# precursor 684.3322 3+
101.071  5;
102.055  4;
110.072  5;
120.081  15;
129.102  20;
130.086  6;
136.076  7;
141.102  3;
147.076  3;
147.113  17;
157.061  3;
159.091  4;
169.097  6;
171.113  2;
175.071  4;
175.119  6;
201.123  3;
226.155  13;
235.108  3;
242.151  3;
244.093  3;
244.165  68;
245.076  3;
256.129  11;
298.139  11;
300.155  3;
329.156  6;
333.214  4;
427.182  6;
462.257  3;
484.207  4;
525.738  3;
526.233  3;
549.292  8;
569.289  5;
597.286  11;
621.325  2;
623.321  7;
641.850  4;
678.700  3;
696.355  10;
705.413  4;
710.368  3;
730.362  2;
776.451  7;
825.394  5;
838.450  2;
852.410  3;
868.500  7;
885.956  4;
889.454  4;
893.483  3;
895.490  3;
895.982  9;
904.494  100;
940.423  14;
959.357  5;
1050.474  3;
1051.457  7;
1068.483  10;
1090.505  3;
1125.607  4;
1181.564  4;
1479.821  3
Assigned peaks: 101.071 imm Q, 102.055 imm E, 120.081 imm F, 129.102 y1-H2O, 130.086 y1-NH3, 147.076 a2, 147.113 y1, 157.061 b2-H2O, 175.071 b2, 256.129 b3-H2O, 298.139 PAE internal, 300.155 EGL internal, 333.214 y3, 427.182 PAEE internal, 462.257 y4, 525.738 y9-H2O^2+, 526.233 y9-NH3^2+, 549.292 y5, 597.286 PAEEGL internal, 696.355 y6, 825.394 y7, 852.410 b9-H2O, 940.423 y8, 1050.474 y9-H2O, 1051.457 y9-NH3, 1068.483 y9, 1181.564 y10
Rank 1: SSVPAEEGLIQDEFSESVK [confident, 99%]
PTMs: none
Formula: C88H139N21O35
Theoretical neutral mass: 2049.9742 Da
Matched intensity: 38%
Bonds covered: 10 of 18
Source protein: Leucyl-cystinyl aminopeptidase (Lnpep, Q8C129)
Measured neutral mass: 2049.975 Da
Order not fixed by the main ion series: V3-L9, S17-V18

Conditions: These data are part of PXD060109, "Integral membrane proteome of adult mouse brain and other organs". The material is from Mus musculus. Experimental condition: genotype: wild type; material: spleen; extract: integral membrane fraction (carbonate-extracted); time: adult. Cleaved with trypsin.